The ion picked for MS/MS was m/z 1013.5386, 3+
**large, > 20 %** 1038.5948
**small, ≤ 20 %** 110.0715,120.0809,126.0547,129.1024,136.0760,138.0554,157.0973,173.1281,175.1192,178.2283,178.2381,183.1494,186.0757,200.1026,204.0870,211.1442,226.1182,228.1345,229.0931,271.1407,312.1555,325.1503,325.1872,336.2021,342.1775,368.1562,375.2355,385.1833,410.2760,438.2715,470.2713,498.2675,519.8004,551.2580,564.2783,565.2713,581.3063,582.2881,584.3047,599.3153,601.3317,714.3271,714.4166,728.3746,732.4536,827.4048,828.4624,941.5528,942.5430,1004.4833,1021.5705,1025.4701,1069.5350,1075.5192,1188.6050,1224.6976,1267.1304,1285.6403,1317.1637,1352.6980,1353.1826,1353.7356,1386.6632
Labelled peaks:
175.1192  y1
375.2355  y3
601.3317  y5
714.4166  y6
828.4624  y7
1038.5948  y9
519.8004  y9++
1224.6976  y11
1353.7356  y12
157.0973  b1
271.1407  b2
385.1833  b3
498.2675  b4
599.3153  b5
584.3047  y5-NH3
1021.5705  y9-NH3
368.1562  b3-NH3
581.3063  b5-H2O
582.2881  b5-NH3
728.3746  b6-H2O
129.1024  a1
470.2713  a4
183.1494  PL-CO internal
211.1442  PL internal
228.1345  NL internal
229.0931  NN internal
325.1872  PLN internal
342.1775  NNL internal
438.2715  PLNL internal
110.0715  immonium H
120.0809  immonium F
136.0760  immonium Y
Assignment: (carb)-LNNLTFLYLDHNALESVPLNLPESLR
Confidence: 0.90
Modified residues: carbamylation on the N-terminus
Elemental formula: C137H216N36O42
Monoisotopic mass: 3037.5873 Da
Mass error: +2.2 ppm
Intensity explained: 72%
Backbone bonds with an ion: 13 of 25
Precursor neutral mass: 3037.594 Da
Order taken from the database: F6-L14, S16-V17, P18-L19, P22-E23, S24-L25

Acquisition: The sample was sourced from Homo sapiens. The study examines newly synthesised proteins in human intervertebral disc tissue to compare young (scoliosis surgery) and aged degenerated discs. Nucleus pulposus and annulus fibrosus explants were cultured ex vivo with heavy arginine and lysine so that only newly made proteins carry the label. Proteins were subjected to digestion with trypsin. Instrument used: Orbitrap Fusion Lumos. Fragmentation used: HCD.